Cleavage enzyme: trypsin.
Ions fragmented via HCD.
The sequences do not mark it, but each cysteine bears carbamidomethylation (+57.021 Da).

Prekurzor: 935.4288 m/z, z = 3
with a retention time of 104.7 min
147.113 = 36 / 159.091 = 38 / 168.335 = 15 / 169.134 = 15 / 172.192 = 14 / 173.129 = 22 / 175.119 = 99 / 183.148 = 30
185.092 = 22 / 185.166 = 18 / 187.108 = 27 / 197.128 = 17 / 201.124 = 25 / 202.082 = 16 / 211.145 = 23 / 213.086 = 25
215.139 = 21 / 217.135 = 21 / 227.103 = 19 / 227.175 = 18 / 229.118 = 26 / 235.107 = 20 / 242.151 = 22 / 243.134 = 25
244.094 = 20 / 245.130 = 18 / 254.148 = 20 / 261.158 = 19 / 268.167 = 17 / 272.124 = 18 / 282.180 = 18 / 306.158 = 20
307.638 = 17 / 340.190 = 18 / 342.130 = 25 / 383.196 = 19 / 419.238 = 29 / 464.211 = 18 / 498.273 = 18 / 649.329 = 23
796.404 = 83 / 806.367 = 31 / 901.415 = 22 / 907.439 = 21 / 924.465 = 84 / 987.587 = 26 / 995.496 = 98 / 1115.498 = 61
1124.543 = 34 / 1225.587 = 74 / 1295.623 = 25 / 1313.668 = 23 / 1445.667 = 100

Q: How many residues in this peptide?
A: The peptide is 23 residues long.

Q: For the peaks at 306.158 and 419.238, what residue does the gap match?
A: The spacing of 113.080 matches leucine or isoleucine (L/I), whose residue mass is 113.084.

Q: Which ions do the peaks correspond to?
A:
159.091 → immonium W
175.119 → y1
201.124 → a2
215.139 → int. EL-28
217.135 → int. ML-28
229.118 → b2
243.134 → int. EL
245.130 → int. ML
306.158 → y2
419.238 → y3
649.329 → y5
796.404 → y6
907.439 → y7-17
924.465 → y7
995.496 → y8
1115.498 → b9
1124.543 → y9
1225.587 → y10
1445.667 → y12

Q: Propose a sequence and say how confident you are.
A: LDWSHNFTNMLGYTEAQFTELMR
How sure: confident